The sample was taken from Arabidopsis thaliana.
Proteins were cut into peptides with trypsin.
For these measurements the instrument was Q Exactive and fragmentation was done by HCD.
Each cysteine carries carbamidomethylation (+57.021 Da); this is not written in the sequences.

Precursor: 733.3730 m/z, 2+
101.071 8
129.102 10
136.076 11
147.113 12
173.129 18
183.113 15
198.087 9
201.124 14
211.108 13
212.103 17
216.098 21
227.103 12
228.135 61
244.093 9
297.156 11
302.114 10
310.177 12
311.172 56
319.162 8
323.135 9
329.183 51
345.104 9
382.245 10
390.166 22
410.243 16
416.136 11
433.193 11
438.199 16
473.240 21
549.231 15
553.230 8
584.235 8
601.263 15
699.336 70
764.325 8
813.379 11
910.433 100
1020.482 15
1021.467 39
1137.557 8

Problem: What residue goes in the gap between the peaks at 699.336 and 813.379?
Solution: A residue mass of 114.043, that of asparagine (N), matches the observed gap of 114.043.

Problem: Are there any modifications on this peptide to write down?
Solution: The answer is no.

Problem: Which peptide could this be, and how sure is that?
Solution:
1) INTVQPNPEYYK	very strong, 99%

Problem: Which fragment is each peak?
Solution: 147.11 is y1; 310.18 is y2; 473.24 is y3; 699.34 is y5; 813.38 is y6; 910.43 is y7; 1137.56 is y9; 228.14 is b2; 329.18 is b3; 129.10 is y1-H2O; 1020.48 is y8-H2O; 1021.47 is y8-NH3; 211.11 is b2-NH3; 311.17 is b3-H2O; 410.24 is b4-H2O; 173.13 is TV-CO internal; 183.11 is TV-H2O internal; 198.09 is NT-H2O internal; 201.12 is TV internal; 212.10 is PN internal; 216.10 is NT internal; 227.10 is PE internal; 390.17 is PEY internal; 438.20 is PNPE internal; 553.23 is PEYY internal; 601.26 is PNPEY internal; 764.33 is PNPEYY internal; 101.07 is imm. Q; 136.08 is imm. Y

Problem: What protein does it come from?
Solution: N-acyl-aliphatic-L-amino acid amidohydrolase (F20D10.340, Q9SZM2), residues 34 to 45 (not unique: other genes encoding it, 4).